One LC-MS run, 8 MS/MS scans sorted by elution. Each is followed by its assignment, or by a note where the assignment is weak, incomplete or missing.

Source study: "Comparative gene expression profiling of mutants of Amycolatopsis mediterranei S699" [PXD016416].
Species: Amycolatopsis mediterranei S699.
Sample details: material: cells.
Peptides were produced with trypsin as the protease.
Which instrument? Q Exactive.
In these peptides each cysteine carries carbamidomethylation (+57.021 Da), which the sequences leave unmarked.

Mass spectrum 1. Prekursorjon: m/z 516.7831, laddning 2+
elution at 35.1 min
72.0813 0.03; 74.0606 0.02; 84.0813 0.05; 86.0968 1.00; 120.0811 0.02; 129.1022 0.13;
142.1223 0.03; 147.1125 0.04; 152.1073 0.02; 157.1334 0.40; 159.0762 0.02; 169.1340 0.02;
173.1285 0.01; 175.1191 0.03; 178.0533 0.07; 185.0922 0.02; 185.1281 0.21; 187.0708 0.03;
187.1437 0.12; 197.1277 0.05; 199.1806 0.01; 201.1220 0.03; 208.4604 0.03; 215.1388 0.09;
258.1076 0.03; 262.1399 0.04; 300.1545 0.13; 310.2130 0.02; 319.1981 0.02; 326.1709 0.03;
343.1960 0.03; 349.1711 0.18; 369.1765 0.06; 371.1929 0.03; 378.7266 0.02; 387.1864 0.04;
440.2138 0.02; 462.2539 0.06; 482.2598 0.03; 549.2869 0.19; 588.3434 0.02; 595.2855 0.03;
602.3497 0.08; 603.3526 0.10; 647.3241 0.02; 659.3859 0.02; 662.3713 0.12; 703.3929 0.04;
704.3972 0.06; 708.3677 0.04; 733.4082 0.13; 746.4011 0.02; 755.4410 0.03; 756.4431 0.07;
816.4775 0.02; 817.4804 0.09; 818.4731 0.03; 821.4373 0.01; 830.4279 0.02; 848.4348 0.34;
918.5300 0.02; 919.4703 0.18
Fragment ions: 147.11 [y1]; 262.14 [y2]; 349.17 [y3]; 462.25 [y4]; 549.29 [y5]; 662.37 [y6]; 733.41 [y7]; 848.43 [y8]; 919.47 [y9]; 185.13 [b2]; 300.15 [b3]; 371.19 [b4]; 129.10 [y1-H2O]; 830.43 [y8-H2O]; 157.13 [a2]; 343.20 [a4]; 159.08 [int. AD-CO]; 173.13 [int. LS-CO]; 187.07 [int. AD]; 201.12 [int. LS]; 258.11 [int. ADA]; 387.19 [int. DALS]; 84.08 [immonium K-NH3]; 86.10 [immonium L/I]
Putative peptide: LADALSISDK
ID confidence: secure, 99%
Alternative assignments: none
Further peaks fit a co-eluting peptide: LTLTPSVTAK, charge 2, m/z 515.81; its peaks: 215.14 [b2]; 319.20 [y3]; 602.35 [y6]; 703.39 [y7]; 816.48 [y8]

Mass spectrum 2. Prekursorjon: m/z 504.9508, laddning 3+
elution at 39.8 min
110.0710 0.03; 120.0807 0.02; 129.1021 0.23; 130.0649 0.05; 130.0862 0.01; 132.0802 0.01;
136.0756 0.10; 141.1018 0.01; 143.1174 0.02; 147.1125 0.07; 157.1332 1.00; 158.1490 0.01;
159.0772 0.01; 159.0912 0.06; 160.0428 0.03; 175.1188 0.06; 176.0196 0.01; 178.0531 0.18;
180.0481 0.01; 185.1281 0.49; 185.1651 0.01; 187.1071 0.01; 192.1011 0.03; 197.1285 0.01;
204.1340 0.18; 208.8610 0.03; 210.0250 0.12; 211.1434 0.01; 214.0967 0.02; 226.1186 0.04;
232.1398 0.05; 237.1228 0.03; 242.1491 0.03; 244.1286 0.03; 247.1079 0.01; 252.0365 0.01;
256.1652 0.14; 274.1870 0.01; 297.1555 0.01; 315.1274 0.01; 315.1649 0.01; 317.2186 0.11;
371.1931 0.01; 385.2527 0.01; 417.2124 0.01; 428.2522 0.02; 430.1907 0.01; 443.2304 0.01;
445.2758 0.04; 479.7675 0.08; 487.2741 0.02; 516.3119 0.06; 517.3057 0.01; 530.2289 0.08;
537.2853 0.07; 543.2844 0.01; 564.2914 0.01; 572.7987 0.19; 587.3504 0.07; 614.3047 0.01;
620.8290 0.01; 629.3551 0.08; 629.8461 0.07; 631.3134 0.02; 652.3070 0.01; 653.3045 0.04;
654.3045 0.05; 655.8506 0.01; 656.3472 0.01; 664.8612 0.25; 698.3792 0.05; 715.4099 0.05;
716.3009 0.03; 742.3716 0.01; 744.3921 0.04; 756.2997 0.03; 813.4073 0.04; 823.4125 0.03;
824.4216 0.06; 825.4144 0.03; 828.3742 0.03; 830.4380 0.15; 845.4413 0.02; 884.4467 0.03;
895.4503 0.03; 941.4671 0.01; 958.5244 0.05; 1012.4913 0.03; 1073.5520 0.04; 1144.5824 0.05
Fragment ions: 147.11 [y1]; 204.13 [y2]; 317.22 [y3]; 445.28 [y4]; 516.31 [y5]; 587.35 [y6]; 715.41 [y7]; 830.44 [y8]; 958.52 [y9]; 479.77 [y9++]; 1073.55 [y10]; 537.29 [y10++]; 1144.58 [y11]; 572.80 [y11++]; 664.86 [y13++]; 185.13 [b2]; 256.17 [b3]; 129.10 [y1-H2O]; 130.09 [y1-NH3]; 187.11 [y2-NH3]; 428.25 [y4-NH3]; 698.38 [y7-NH3]; 813.41 [y8-NH3]; 564.29 [y11-NH3++]; 620.83 [y12-NH3++]; 655.85 [y13-H2O++]; 656.35 [y13-NH3++]; 157.13 [a2]; 242.15 [int. QL]; 244.13 [int. DK]; 315.13 [int. DQA]; 315.16 [int. ADK]; 371.19 [int. ALAD]; 430.19 [int. ADKD]
Putative peptide: AIALADKDQAAQLGK
ID confidence: secure, 99%
Alternative assignments: none

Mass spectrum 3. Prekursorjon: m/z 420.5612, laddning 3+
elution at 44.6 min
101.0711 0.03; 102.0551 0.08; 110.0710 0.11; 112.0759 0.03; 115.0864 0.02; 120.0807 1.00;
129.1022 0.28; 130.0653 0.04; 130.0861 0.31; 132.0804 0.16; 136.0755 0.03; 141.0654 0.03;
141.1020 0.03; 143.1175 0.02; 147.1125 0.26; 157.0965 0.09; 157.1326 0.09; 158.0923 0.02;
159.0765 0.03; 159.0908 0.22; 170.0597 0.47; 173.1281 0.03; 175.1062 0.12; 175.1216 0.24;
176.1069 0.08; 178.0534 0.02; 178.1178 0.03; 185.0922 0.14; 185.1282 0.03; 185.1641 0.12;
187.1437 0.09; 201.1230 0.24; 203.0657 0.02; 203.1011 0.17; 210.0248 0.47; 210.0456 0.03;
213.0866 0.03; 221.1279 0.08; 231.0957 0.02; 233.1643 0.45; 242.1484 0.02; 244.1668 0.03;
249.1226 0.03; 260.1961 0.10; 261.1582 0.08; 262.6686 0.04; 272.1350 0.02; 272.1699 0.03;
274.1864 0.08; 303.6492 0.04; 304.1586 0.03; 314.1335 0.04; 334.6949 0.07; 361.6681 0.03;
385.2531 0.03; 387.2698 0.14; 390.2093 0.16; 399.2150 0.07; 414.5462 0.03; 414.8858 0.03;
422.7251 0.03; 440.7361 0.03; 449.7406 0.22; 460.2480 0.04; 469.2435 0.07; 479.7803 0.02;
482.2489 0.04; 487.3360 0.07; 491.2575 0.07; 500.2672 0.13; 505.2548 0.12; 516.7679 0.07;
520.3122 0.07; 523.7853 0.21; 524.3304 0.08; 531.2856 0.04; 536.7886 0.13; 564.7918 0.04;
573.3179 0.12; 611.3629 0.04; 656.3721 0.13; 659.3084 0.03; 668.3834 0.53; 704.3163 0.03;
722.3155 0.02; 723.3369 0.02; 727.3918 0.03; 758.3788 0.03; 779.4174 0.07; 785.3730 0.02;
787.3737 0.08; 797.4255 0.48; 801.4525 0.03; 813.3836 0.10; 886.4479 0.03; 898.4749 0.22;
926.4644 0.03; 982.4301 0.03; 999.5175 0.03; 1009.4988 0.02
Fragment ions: 175.12 [y1]; 274.19 [y2]; 387.27 [y3]; 524.33 [y4]; 262.67 [y4++]; 611.36 [y5]; 668.38 [y6]; 334.69 [y6++]; 797.43 [y7]; 399.22 [y7++]; 898.47 [y8]; 449.74 [y8++]; 999.52 [y9]; 500.27 [y9++]; 261.16 [b2]; 158.09 [y1-NH3]; 779.42 [y7-H2O]; 390.21 [y7-H2O++]; 440.74 [y8-H2O++]; 491.26 [y9-H2O++]; 564.79 [y10-H2O++]; 233.16 [a2]; 414.89 [parent-NH3+++]; 175.11 [int. TT-CO]; 185.09 [int. TT-H2O]; 203.10 [int. TT]; 213.09 [int. TE-H2O]; 221.13 [int. FT-CO]; 231.10 [int. TE]; 249.12 [int. FT]; 102.06 [immonium E]; 110.07 [immonium H]; 120.08 [immonium F]
Putative peptide: LFTTEGSHLVR
ID confidence: secure, 99%
Alternative assignments: none

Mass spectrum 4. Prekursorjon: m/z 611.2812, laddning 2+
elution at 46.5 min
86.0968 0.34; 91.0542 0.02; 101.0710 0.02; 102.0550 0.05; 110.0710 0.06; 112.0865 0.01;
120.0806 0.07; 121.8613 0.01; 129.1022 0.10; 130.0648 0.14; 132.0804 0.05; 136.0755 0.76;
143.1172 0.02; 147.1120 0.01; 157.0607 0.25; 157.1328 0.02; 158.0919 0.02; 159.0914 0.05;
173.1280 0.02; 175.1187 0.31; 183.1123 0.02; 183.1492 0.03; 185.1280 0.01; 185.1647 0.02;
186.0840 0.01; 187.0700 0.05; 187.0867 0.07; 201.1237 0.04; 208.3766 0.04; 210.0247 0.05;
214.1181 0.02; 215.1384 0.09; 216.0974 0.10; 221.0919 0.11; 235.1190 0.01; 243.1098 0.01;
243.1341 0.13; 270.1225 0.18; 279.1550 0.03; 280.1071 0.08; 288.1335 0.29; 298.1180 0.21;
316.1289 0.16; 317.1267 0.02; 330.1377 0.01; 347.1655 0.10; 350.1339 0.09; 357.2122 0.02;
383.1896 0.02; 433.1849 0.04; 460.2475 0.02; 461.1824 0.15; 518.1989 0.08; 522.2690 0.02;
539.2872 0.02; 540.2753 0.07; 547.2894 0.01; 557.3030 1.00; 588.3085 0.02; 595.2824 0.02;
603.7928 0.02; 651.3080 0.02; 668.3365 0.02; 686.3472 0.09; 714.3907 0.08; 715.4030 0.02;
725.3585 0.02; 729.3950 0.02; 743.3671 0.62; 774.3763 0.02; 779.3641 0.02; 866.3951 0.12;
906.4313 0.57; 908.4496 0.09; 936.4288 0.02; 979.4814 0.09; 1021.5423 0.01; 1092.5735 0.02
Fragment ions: 175.12 [y1]; 347.17 [y3]; 460.25 [y4]; 557.30 [y5]; 279.16 [y5++]; 686.35 [y6]; 743.37 [y7]; 906.43 [y8]; 316.13 [b2]; 158.09 [y1-NH3]; 330.14 [y3-NH3]; 539.29 [y5-H2O]; 540.28 [y5-NH3]; 668.34 [y6-H2O]; 725.36 [y7-H2O]; 298.12 [b2-H2O]; 461.18 [b3-H2O]; 518.20 [b4-H2O]; 102.06 [a1]; 288.13 [a2]; 187.07 [int. GE]; 221.09 [int. YG]; 350.13 [int. YGE]; 383.19 [int. PLGD]; 86.10 [immonium L/I]; 112.09 [immonium R-NH3]; 136.08 [immonium Y]; 159.09 [immonium W]
Putative peptide: EWYGEPLGDR
ID confidence: secure, 99%
Alternative assignments: none
Further peaks fit a co-eluting peptide: LEISQEFAER, charge 2, m/z 611.31; its peaks: 243.13 [b2]; 522.27 [y4]; 651.31 [y5]; 779.36 [y6]; 866.40 [y7]; 979.48 [y8]

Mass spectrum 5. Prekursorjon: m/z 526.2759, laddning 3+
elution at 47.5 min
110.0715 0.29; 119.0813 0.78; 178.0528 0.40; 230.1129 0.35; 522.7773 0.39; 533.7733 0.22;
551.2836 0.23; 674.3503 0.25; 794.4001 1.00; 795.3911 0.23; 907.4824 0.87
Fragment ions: 794.40 [y6]; 907.48 [y7]; 522.78 [y8++]; 551.28 [y9++]; 674.35 [y11++]; 230.11 [b2]; 110.07 [immonium H]
Putative peptide: TQVFGHLYDVLER
ID confidence: probable, 90%
Alternative assignments: none

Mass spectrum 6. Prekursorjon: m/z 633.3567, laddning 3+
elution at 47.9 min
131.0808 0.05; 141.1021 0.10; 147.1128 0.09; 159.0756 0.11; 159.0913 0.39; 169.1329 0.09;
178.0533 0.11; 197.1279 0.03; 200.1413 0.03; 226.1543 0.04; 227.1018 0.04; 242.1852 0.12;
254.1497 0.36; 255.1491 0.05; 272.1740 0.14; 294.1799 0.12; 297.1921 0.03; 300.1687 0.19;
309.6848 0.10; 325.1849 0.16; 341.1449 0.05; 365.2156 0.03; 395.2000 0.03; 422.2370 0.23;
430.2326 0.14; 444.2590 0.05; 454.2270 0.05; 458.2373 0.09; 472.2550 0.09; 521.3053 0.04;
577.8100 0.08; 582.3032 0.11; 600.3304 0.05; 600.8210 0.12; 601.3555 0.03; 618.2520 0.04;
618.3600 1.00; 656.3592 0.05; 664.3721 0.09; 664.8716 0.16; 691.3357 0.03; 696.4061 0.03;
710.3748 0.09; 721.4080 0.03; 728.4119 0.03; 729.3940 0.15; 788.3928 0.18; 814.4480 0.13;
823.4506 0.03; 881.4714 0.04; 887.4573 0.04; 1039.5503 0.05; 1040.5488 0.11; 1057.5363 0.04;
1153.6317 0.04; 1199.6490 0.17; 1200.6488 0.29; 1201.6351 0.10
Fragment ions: 147.11 [y1]; 294.18 [y2]; 365.22 [y3]; 422.24 [y4]; 521.31 [y5]; 618.36 [y6]; 309.68 [y6++]; 1199.65 [y11]; 600.33 [y11++]; 664.37 [y12++]; 159.08 [b2]; 458.24 [b4]; 1039.55 [b9]; 729.39 [y7-NH3]; 254.15 [b3-H2O]; 131.08 [a2]; 169.13 [int. PV-CO]; 197.13 [int. PV]; 226.15 [int. KP]; 227.10 [int. PE]; 242.19 [int. LK]; 272.17 [int. LW-CO]; 300.17 [int. LW]; 325.18 [int. QPV]; 341.14 [int. PEN]; 454.23 [int. PENL]; 472.26 [int. PVGAF]; 159.09 [immonium W]
Putative peptide: GTLWLKPENLQPVGAFK
ID confidence: secure, 99%
Alternative assignments: none

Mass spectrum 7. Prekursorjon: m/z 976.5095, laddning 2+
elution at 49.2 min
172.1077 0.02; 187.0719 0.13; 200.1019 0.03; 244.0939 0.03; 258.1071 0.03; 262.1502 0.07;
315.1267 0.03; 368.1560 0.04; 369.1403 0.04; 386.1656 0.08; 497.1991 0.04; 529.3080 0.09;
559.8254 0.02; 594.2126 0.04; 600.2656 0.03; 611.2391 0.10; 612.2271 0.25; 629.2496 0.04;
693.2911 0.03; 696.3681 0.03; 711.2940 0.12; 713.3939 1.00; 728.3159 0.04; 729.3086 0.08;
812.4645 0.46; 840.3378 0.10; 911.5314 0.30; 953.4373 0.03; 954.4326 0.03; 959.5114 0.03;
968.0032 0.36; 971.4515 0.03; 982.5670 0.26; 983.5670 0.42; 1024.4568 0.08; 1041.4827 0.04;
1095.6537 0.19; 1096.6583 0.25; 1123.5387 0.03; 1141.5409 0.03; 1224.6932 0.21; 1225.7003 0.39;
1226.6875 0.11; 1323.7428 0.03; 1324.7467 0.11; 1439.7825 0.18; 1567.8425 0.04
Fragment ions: 262.15 [y2]; 529.31 [y5]; 713.39 [y7]; 812.46 [y8]; 911.53 [y9]; 982.57 [y10]; 1095.65 [y11]; 1224.69 [y12]; 1323.74 [y13]; 200.10 [b2]; 386.17 [b4]; 629.25 [b6]; 728.32 [b7]; 1041.48 [b10]; 696.37 [y7-NH3]; 368.16 [b4-H2O]; 369.14 [b4-NH3]; 497.20 [b5-NH3]; 611.24 [b6-H2O]; 612.23 [b6-NH3]; 711.29 [b7-NH3]; 840.34 [b8-NH3]; 1024.46 [b10-NH3]; 1123.54 [b11-NH3]; 172.11 [a2]; 968.00 [parent-NH3++]; 187.07 [int. GE]; 244.09 [int. QD]; 258.11 [int. EQ]; 315.13 [int. GEQ]; 1096.66 [y11 13C]
Putative peptide: QAGEQDVELAVVPSPAVSR
ID confidence: secure, 99%
Alternative assignments: none

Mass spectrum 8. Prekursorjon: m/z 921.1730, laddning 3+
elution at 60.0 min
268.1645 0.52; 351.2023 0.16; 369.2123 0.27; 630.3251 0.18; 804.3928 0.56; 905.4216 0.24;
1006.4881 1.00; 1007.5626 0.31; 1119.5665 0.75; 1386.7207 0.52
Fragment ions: 630.33 [y6]; 804.39 [y8]; 905.42 [y9]; 1006.49 [y10]; 1119.57 [y11]; 1386.72 [y14]; 1007.56 [b10]; 268.16 [int. PGL]; 369.21 [int. TPGL]
Putative peptide: VFHAPLVAATPGLTPAVITTSSNAAQAR
ID confidence: uncertain, 60%
Alternative assignments: none